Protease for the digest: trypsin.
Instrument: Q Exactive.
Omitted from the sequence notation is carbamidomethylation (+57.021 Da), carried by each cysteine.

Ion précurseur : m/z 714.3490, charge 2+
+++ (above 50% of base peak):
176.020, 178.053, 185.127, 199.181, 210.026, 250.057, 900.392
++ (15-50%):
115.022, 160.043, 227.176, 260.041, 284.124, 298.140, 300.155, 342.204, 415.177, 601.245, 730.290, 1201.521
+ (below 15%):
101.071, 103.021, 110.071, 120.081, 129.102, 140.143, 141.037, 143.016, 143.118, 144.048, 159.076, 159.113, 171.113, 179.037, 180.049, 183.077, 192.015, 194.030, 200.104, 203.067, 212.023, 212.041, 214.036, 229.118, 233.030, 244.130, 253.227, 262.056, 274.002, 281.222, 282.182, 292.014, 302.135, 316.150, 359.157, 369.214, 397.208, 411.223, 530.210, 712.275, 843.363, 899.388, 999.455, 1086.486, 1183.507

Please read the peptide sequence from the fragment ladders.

Precursor: m/z 714.3490; charge: 2+; neutral mass: 1426.683 Da.

y series from the C-terminal end, starting value H2O + H+ (19.018):
y1 185.127: +166.109 = R(+10.01)
y2 300.155: +115.028 = D
y3 415.177: +115.022 = D
y4 530.210: +115.033 = D
y5 601.245: +71.035 = A
y6 730.290: +129.045 = E
y7 843.363: +113.073 = L/I
y8 900.392: +57.029 = G
y9 999.455: +99.063 = V
y10 1086.486: +87.031 = S
y11 1201.521: +115.035 = D
Whole peptide (MH+) minus the last y ion: 226.17 = possibly L/I + L/I

b ions in order from the N-terminus, measured from a proton (1.007):
b2 227.176: +226.169 = possibly L/I + L/I
b3 342.204: +115.028 = D

These singly charged ions give only part of the sequence: [226.169 Da]DSVGLEADDDR[Label:13C(6)15N(4)]. Each L may be isoleucine.

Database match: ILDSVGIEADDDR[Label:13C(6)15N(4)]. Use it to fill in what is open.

226.169 Da is IL, whose residues add up to 226.168.
Its calculated mass is 1426.682 Da, and the precursor gives 1426.683.

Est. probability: 99%
Ion assignments:
a2	199.181
y8	900.392
y1	185.127
y2	300.155
b2	227.176
y6	730.290
y5	601.245
y11	1201.521
internal LDS-H2O	298.140
b3	342.204
y3	415.177
internal DSV-H2O	284.124
y10	1086.486
internal LD	229.118
internal DS	203.067
internal LDS	316.150
y9	999.455
internal GI-CO	143.118
internal DSV	302.135
y7	843.363
b4-H2O	411.223
internal SVG	244.130
y11-H2O	1183.507
y4	530.210
internal GI	171.113
internal DSVG	359.157
y6-H2O	712.275